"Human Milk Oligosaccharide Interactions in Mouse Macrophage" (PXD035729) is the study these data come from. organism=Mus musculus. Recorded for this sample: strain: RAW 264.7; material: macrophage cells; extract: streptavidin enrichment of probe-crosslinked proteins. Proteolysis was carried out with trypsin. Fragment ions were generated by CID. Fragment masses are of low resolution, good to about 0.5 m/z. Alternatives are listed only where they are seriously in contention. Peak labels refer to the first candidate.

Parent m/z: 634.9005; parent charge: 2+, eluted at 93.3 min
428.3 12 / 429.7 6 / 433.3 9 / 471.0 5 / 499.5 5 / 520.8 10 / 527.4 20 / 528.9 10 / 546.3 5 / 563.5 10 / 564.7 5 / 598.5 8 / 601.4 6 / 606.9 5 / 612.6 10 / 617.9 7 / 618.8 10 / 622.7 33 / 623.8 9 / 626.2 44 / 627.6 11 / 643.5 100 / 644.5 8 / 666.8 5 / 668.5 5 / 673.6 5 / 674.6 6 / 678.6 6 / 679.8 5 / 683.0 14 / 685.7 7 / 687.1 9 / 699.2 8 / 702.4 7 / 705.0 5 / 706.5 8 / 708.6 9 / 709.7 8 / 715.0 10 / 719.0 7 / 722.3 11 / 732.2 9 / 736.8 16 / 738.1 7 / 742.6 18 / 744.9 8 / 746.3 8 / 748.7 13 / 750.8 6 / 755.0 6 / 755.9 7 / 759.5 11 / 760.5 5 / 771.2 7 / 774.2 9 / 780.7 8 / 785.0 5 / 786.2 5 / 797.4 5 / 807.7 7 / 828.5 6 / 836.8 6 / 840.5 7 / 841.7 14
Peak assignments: 428.3 b4; 433.3 y2; 527.4 b5; 626.2 parent-H2O 2+; 643.5 y4; 644.5 y4 M+1; 742.6 y5; 841.7 y6
Peptide matches: {"WAAVVVPLGK[+229.1629]": "99%"}
PTMs: a TMT 6/10/11-plex tag on K10 | Monoisotopic mass: 1267.7855 Da | Precursor error: +0.7 ppm | Cleavages seen: 4 of 9 | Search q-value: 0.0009 | Observed mass: 1267.786 Da | Stretches of unproven order: W1-V4, P7-L8, G9-K10